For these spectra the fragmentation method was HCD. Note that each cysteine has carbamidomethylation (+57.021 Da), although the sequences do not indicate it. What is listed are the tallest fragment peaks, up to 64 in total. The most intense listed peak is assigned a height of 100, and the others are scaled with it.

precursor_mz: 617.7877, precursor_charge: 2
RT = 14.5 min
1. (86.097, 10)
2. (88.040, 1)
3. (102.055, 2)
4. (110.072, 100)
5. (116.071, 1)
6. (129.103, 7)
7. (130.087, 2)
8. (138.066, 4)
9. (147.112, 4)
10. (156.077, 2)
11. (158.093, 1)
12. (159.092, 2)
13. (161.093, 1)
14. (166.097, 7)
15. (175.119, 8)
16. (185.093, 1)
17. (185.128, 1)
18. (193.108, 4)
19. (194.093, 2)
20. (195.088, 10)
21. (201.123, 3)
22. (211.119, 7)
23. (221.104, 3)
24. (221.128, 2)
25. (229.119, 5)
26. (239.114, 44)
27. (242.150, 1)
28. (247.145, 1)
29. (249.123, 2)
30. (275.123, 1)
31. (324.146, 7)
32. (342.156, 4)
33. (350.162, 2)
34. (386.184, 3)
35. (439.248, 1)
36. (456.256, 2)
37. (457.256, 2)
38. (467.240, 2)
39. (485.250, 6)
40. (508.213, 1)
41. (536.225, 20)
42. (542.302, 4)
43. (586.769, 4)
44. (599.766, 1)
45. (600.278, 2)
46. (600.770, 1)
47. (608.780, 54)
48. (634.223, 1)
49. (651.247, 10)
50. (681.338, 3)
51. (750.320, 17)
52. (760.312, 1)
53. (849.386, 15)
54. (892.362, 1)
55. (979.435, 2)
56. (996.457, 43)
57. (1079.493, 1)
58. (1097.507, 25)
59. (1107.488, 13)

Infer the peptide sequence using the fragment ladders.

Charge 2+ and m/z 617.7877 put the neutral mass of the precursor at 1233.561 Da.

Start at 19.018 (water plus a proton) and follow the y series from the C-terminus:
y1 175.119: +156.101 = R
y 536.225: +361.106 = an unread stretch
y 651.247: +115.022 = D
y 750.320: +99.073 = V
y 849.386: +99.066 = V
y 996.457: +147.071 = F
y 1097.507: +101.050 = T
Last y -> MH+ (whole peptide): 137.06 = H

b ions: N-terminus first, starting mass one proton (1.007):
b2 239.114: +238.107 = perhaps H + T (order unknown)
b3 386.184: +147.070 = F
b4 485.250: +99.066 = V

From these steps alone: HTFVVD<gap 361.106>R.

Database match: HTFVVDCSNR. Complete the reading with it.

- C(cam)SN: calculated 361.106, observed 361.106
Total: 1233.556 Da calculated, 1233.561 Da from the precursor.

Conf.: 0.99
Fragment assignments: 175.119 y1, 536.225 y4, 651.247 y5, 750.320 y6, 849.386 y7, 996.457 y8, 1097.507 y9, 239.114 b2, 386.184 b3, 485.250 b4, 158.093 y1-NH3, 634.223 y5-NH3, 979.435 y8-NH3, 1079.493 y9-H2O, 221.104 b2-H2O, 467.240 b4-H2O, 681.338 b6-H2O, 211.119 a2, 457.256 a4, 608.780 precursor-H2O²⁺, 221.128 int(TF-CO), 247.145 int(FV), 249.123 int(TF), 88.040 immonium D, 110.072 immonium H